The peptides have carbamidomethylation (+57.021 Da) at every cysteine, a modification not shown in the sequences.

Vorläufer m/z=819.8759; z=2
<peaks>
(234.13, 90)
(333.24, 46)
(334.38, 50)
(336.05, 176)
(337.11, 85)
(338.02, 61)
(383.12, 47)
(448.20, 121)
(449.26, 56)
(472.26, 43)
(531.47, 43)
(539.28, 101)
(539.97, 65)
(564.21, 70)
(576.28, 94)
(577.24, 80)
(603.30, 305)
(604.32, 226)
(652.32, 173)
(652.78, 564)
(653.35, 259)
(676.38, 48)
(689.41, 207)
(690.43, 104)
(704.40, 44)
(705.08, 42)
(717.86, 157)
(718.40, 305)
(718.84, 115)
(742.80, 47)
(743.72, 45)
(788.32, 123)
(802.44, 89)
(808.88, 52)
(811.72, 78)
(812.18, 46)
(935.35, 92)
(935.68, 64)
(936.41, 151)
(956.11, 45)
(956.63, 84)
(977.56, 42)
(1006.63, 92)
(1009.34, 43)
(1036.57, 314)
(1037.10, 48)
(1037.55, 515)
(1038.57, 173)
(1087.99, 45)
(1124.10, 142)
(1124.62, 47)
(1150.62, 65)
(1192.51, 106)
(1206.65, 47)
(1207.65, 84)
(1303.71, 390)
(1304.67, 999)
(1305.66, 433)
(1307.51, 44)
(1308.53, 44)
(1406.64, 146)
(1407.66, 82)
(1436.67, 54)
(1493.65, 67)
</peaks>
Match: GM[Oxidation]MPGITDMLQDVSK
Match probability: 0.90
Alternatives: GMM[Oxidation]PGITDMLQDVSK (confidence 0.05)
Localization is not certain.
Modifications: oxidation on M2; Formula: C67H115N17O24S3; Calculated mass: 1637.7463 Da; Mass error: -5.5 ppm; Intensity explained: 34%; Bonds covered: 10 of 14; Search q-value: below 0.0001; Protein match: ferredoxin--NADP(+) reductase (AB1Y20_018307, A0AB34JQG2); Protein's organism: Prymnesium parvum; Residues whose order the peaks leave open: G1-M2, G5-I6, D8-M9, S14-K15
Peak labels (best match): y2 = 234.13, y3 = 333.24, b3 = 336.05, y4 = 448.20, b5-H2O = 472.26, y5 = 576.28, b6 = 603.30, y12 2+ = 652.78, a7 = 676.38, y6 = 689.41, y6 isotope = 690.43, b7 = 704.40, y13 2+ = 717.86, y7-H2O = 802.44, y8 = 935.35, y9 = 1036.57, y11 = 1206.65, y12 = 1303.71

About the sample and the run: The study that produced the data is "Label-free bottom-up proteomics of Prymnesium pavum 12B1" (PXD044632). The biological material was derived from Prymnesium parvum. Recorded for this sample: strain: 12B1; material: lyophilized cell pellet; extract: tryptic peptides (urea/SDS lysate). The peptides result from digestion with trypsin. Instrument: Orbitrap Fusion, CID. Fragment m/z values are accurate only to about 0.5.